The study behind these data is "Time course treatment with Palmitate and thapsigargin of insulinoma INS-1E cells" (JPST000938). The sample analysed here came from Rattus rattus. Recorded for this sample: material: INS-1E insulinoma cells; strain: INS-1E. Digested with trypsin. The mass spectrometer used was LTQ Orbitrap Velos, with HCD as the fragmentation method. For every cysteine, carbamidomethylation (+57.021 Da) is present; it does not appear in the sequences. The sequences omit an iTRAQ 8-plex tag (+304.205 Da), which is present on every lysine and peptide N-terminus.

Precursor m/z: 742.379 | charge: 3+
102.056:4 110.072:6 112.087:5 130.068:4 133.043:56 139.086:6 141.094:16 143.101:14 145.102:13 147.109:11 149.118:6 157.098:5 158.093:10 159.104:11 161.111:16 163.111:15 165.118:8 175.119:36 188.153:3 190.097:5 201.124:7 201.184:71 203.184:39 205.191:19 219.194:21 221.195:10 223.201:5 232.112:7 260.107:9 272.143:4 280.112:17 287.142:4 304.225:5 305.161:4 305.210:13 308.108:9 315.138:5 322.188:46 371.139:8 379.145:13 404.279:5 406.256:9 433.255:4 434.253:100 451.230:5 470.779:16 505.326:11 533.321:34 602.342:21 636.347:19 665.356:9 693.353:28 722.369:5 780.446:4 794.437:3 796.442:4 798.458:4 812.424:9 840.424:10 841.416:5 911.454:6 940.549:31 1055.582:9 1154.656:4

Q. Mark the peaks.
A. 175.119 -> y(1), 322.188 -> y(2), 451.230 -> y(3), 940.549 -> y(5), 470.779 -> y(5)^2, 1055.582 -> y(6), 1154.656 -> y(7), 434.253 -> b(1), 533.321 -> b(2), 693.353 -> b(3), 840.424 -> b(4), 911.454 -> b(5), 158.093 -> y(1)-NH3, 305.161 -> y(2)-NH3, 406.256 -> a(1), 505.326 -> a(2), 665.356 -> a(3), 812.424 -> a(4), 232.112 -> internal VC-CO, 260.107 -> internal VC, 280.112 -> internal CF-CO, 308.108 -> internal CF, 379.145 -> internal CFA, 102.056 -> imm E, 112.087 -> imm R-NH3, 133.043 -> imm C(cam), 305.210 -> tag ion, 841.416 -> b(4) M+1

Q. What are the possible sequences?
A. EVCFACVDGKEFR
Probability correct: 0.99

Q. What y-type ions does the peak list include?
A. y1, y2, y3, y5, y6 and y7.

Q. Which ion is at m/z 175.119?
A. It is y(1) at m/z 175.119: the last residue (R), charge 1+.